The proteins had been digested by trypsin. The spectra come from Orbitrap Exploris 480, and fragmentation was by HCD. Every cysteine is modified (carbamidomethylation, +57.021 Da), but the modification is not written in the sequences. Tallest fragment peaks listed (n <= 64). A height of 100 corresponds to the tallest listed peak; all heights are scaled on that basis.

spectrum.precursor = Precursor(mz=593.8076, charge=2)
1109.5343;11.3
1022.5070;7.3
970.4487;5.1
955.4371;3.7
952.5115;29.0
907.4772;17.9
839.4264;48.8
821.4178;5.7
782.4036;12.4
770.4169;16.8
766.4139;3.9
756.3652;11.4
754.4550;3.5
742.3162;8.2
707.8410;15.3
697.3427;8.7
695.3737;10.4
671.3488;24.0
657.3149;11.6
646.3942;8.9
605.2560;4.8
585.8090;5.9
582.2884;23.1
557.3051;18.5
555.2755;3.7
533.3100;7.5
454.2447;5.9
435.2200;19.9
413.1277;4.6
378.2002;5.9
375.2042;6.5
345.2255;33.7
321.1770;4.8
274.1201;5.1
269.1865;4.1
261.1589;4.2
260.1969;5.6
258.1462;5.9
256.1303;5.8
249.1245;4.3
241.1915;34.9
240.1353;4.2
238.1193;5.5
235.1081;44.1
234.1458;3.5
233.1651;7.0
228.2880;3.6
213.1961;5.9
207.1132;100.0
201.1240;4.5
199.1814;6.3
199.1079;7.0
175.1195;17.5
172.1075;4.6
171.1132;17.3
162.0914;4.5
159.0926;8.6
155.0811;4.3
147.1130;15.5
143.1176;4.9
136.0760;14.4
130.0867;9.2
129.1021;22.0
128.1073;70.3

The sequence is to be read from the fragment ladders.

At charge 2+, a precursor m/z of 593.8076 gives a neutral mass of 1185.601 Da.

y series (read from the C-terminus; start 19.018, water plus a proton):
y1 147.1130: +128.0952 = K
y2 234.1458: +87.0328 = S
y3 321.1770: +87.0312 = S
y4 378.2002: +57.0232 = G
y5 435.2200: +57.0198 = G
y6 582.2884: +147.0684 = F
y7 695.3737: +113.0853 = L/I
y8 782.4036: +87.0299 = S
y9 839.4264: +57.0228 = G
y10 952.5115: +113.0851 = L/I
Mass difference, last y ion to MH+: 234.10 = possibly A + Y, or F + S, or H + P

Putting the steps together: [234.10]LGSLFGGSSK. This is not a full sequence. L = Leu or Ile.

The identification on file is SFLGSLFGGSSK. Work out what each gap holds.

- SF: calculated 234.100, observed 234.10
The peptide's calculated mass is 1185.603 Da.

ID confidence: 99%
Labelled peaks: 129.1021 y1-H2O; 130.0867 y1-NH3; 147.1130 y1; 207.1132 a2; 234.1458 y2; 235.1081 b2; 240.1353 internal LGS-H2O; 258.1462 internal LGS; 321.1770 y3; 375.2042 internal LFGG; 378.2002 y4; 435.2200 y5; 582.2884 y6; 695.3737 y7; 782.4036 y8; 821.4178 y9-H2O; 839.4264 y9; 952.5115 y10